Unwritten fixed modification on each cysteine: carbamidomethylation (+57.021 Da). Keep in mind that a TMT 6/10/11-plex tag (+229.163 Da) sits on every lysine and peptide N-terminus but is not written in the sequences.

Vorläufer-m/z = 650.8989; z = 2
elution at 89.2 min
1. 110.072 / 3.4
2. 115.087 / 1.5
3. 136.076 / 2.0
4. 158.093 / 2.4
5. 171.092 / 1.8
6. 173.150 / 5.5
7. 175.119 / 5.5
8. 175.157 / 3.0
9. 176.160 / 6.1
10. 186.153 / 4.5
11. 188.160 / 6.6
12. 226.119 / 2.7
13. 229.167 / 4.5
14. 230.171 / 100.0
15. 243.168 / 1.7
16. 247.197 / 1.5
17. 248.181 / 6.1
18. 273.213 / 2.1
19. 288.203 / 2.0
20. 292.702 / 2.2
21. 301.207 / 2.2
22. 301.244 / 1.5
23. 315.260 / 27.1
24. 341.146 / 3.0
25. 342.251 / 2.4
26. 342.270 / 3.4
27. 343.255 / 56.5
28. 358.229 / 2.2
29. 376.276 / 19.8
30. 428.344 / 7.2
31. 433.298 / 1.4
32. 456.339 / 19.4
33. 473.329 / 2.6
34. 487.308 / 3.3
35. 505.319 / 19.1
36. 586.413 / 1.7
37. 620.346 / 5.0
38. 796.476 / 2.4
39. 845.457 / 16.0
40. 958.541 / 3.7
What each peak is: 376.276 y1 +K; 505.319 y2 +E; 620.346 y3 +D; 845.457 y5 +PQ; 958.541 y6 +L; 343.255 b1 +L; 456.339 b2 +L; 796.476 b5 +PQD; 487.308 y2-H2O; 315.260 a1; 428.344 a2; 226.119 internal PQ; 341.146 internal PQD; 230.171 whole tag
Shortlist:
- LLPQDEK, secure
PTMs: only the fixed ones
Error: +2.2 ppm
Share of listed intensity explained: 78%
Bond coverage: 5 of 6
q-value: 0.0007
Neutral mass: 1299.783 Da

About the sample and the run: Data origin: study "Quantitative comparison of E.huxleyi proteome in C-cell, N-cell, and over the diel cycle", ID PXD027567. The sample derives from Emiliania huxleyi. The protease used was trypsin. Instrument: Q Exactive HF; fragmentation: HCD.